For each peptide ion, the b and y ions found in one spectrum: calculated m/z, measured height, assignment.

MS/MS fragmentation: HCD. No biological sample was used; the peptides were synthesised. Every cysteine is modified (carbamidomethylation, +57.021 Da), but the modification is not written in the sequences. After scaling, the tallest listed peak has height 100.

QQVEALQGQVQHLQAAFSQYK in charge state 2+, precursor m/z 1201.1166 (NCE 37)
147.113, 38.48% (y1)
257.124, 100.00% (b2)
310.176, 89.65% (y2)
356.193, 29.25% (b3)
485.235, 17.61% (b4)
525.267, 72.02% (y4)
556.273, 27.20% (b5)
669.357, 12.16% (b6)
672.335, 34.52% (y5)
743.372, 41.85% (y6)
814.409, 36.82% (y7)
942.468, 21.44% (y8)
1055.552, 39.21% (y9)
1192.611, 55.62% (y10)
1419.738, 19.26% (y12)
1604.818, 19.68% (y14)

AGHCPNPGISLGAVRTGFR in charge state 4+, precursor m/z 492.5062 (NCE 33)
129.066, 0.21% (b2)
175.119, 6.66% (y1)
266.125, 6.82% (b3)
319.129, 5.79% (b6^2+)
367.656, 2.25% (b7^2+)
368.217, 0.41% (y6^2+)
379.209, 1.69% (y3)
396.166, 10.00% (b8^2+)
403.735, 1.82% (y7^2+)
426.155, 16.52% (b4)
432.246, 30.52% (y8^2+)
444.258, 11.90% (y13^3+)
452.708, 1.12% (b9^2+)
480.257, 3.63% (y4)
488.788, 17.99% (y9^2+)
496.224, 0.37% (b10^2+)
532.304, 100.00% (y10^2+)
588.846, 42.14% (y11^2+)
617.357, 62.06% (y12^2+)
637.251, 16.59% (b6)
665.883, 39.65% (y13^2+)
722.905, 0.39% (y14^2+)
791.325, 9.13% (b8)
863.485, 1.00% (y8)

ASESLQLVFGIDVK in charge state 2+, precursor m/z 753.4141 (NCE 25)
147.113, 20.10% (y1)
159.076, 6.79% (b2)
246.181, 22.72% (y2)
288.119, 5.33% (b3)
361.208, 38.77% (y3)
375.151, 20.70% (b4)
474.292, 9.97% (y4)
488.235, 12.99% (b5)
531.314, 49.12% (y5)
616.294, 16.94% (b6)
678.382, 100.00% (y6)
729.378, 26.68% (b7)
777.451, 82.67% (y7)
828.446, 13.71% (b8)
890.535, 77.69% (y8)
975.515, 6.78% (b9)
1018.593, 88.28% (y9)
1131.677, 28.30% (y10)
1218.709, 33.42% (y11)

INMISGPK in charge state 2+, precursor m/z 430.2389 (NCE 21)
147.113, 1.12% (y1)
228.134, 51.61% (b2)
244.166, 3.10% (y2)
301.187, 6.23% (y3)
316.675, 1.65% (y6^2+)
359.175, 8.05% (b3)
373.697, 2.87% (y7^2+)
388.219, 33.37% (y4)
472.259, 1.22% (b4)
501.303, 27.27% (y5)
559.291, 0.49% (b5)
632.344, 100.00% (y6)
746.387, 94.78% (y7)